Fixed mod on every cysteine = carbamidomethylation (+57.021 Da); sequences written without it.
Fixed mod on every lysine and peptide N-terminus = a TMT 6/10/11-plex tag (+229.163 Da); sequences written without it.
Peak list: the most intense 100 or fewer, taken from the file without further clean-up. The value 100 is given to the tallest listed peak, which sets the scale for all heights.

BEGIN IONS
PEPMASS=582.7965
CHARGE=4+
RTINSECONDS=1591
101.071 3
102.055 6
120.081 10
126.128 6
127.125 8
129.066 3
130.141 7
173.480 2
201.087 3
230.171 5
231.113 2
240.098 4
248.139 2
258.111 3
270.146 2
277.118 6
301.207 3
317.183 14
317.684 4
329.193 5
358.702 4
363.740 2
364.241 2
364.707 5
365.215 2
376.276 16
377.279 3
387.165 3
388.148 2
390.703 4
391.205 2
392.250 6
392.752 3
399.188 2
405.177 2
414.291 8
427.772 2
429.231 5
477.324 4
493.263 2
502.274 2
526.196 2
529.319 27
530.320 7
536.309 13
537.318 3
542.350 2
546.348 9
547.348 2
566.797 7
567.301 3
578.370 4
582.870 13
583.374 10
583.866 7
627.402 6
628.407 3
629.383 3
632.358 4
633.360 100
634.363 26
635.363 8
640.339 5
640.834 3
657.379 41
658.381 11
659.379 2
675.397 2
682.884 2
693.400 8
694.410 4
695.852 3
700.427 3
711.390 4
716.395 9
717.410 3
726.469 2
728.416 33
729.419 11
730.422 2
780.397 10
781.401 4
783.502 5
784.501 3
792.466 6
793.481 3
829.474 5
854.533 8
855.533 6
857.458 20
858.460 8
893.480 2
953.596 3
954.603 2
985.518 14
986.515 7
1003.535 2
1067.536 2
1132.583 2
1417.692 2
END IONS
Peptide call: ALDQAEQFESSIM(+15.99)PCK - 0.99
PTMs: oxidation on M13; Molecular formula: C94[13C]8H164N22[15N]2O33S2; Monoisotopic mass: 2327.1543 Da; Share of listed intensity explained: 71%; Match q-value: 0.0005; Observed mass: 2327.157 Da
Matched peaks: 101.071 (Q immonium); 102.055 (E immonium); 120.081 (F immonium); 126.128 (tag reporter); 127.125 (tag reporter); 130.141 (tag reporter); 201.087 (int. AE); 230.171 (tag ion); 240.098 (int. EQ-H2O); 258.111 (int. EQ); 277.118 (int. FE); 301.207 (b1); 317.183 (y3(2+)); 317.684 (y3(2+)+i); 358.702 (y4-CH4SO(2+)); 376.276 (y1); 377.279 (y1+i); 387.165 (int. EQF-H2O); 390.703 (y4(2+)); 391.205 (y4(2+)+i); 405.177 (int. EQF); 414.291 (b2); 529.319 (b3); 530.320 (b3+i); 536.309 (y2); 566.797 (precursor-CH4SO(4+)); 629.383 (a4); 633.360 (y3); 634.363 (y3+i); 635.363 (y3+2i); 657.379 (b4); 658.381 (b4+i); 659.379 (b4+2i); 711.390 (b5-NH3); 716.395 (y4-CH4SO); 728.416 (b5); 729.419 (b5+i); 730.422 (b5+2i); 780.397 (y4); 781.401 (y4+i); 857.458 (b6); 858.460 (b6+i); 893.480 (y5); 985.518 (b7); 986.515 (b7+i); 1067.536 (y7); 1132.583 (b8); 1417.692 (b11-H2O)

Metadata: Taxonomy: Chlamydomonas reinhardtii. Sample details: material: extracellular vesicles from culture medium. Enzyme used for proteolysis: trypsin. MS instrument: Orbitrap Fusion | fragmentation: HCD.